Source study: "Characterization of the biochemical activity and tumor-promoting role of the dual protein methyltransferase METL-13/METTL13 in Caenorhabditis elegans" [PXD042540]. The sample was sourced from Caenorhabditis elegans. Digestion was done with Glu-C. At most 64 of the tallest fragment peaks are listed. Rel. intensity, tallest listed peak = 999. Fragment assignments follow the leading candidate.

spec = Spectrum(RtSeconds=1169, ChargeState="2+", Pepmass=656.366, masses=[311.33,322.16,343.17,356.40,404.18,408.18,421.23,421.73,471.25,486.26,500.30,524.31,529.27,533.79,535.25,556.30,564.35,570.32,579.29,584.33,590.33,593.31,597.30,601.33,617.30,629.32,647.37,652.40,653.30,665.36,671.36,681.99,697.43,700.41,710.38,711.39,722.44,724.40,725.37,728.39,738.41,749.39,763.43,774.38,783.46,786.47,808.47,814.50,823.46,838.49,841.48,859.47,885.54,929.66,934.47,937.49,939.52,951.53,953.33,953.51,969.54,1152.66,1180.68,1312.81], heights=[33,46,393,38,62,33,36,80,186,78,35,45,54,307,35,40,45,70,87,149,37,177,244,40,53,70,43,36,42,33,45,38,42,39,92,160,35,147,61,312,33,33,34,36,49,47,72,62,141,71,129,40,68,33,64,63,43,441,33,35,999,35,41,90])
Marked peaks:
471.25 → y4
584.33 → y5 +L
697.43 → y6 +L
728.39 → b7
841.48 → b8 +L
969.54 → b9 +Q
597.30 → b6-H2O
710.38 → b7-H2O
823.46 → b8-H2O
951.53 → b9-H2O
647.37 → p-H2O^2
Proposed peptides:
  VSVNQSLLQPLN, 90%
Modifications: none; Molecular formula: C57H98N16O19; Monoisotopic mass: 1310.7194 Da; Bond coverage: 4 of 11; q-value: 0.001; Protein match: Keratin, type II cytoskeletal 2 epidermal (KRT2, P35908); Location: 153-164; Taxon: Homo sapiens; Observed mass: 1310.717 Da; Specificity: one end was not made by the enzyme; Order taken from the database: V1-S6, P10-N12